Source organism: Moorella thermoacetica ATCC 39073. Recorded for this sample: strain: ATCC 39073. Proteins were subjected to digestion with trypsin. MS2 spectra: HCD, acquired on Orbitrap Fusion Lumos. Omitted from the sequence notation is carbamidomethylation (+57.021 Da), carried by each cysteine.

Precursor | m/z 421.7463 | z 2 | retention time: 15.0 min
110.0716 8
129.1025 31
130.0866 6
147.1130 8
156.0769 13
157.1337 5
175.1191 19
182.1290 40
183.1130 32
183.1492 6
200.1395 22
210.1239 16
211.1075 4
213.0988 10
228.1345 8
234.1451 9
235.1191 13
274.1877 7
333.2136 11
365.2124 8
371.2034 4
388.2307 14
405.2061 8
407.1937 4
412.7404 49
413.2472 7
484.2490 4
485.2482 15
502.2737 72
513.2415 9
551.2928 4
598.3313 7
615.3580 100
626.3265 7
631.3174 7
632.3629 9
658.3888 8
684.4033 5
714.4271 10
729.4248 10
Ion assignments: 175.12 [y1]; 200.14 [a2]; 210.12 [b2-H2O]; 211.11 [b2-NH3]; 228.13 [b2]; 274.19 [y2]; 371.20 [y3-NH3]; 388.23 [y3]; 412.74 [prec-H2O++]; 485.25 [y4-NH3]; 502.27 [y4]; 551.29 [b5-H2O]; 598.33 [y5-NH3]; 615.36 [y5]; 714.43 [y6]
Call: QVINNVR (confidence 99%)
Molecular formula: C35H63N13O11; Calculated monoisotopic mass: 841.4770 Da; Error: +1.2 ppm; Matched intensity: 56%; Bonds covered: 6 of 6; Measured neutral mass: 841.478 Da; Order not shown by the fragments: none